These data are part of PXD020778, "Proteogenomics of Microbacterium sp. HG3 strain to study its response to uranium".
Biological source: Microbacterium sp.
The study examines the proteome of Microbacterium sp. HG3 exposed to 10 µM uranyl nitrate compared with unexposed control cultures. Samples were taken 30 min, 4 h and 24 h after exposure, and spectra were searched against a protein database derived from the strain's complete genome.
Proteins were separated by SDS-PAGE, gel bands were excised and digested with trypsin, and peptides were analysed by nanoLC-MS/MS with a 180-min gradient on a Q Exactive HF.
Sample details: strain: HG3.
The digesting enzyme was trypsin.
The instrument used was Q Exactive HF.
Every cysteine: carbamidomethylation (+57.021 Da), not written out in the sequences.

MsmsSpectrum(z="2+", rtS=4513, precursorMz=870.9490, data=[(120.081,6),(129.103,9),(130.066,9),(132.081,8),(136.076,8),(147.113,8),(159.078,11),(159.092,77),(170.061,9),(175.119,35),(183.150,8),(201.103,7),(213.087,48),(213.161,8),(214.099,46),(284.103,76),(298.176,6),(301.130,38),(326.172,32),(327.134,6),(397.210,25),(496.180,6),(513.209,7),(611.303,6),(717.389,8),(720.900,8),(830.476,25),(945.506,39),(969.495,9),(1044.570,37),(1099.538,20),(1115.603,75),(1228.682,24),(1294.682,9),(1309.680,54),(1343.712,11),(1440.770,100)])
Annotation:
147.113 y1
717.389 y6
830.476 y7
945.506 y8
1044.570 y9
1115.603 y10
1228.682 y11
1343.712 y12
1440.770 y13
301.130 b2
513.209 b4
129.103 y1-H2O
284.103 b2-NH3
496.180 b4-NH3
213.087 int. PD
326.172 int. PDI
397.210 int. PDIA
611.303 int. PDIAVD
159.092 imm W
Assignment: WNPDIAVDLAERVDK [99%]
Precursor error: -0.5 ppm
Intensity explained: 71%
Backbone bonds with an ion: 9 of 14
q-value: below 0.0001
Measured neutral mass: 1739.883 Da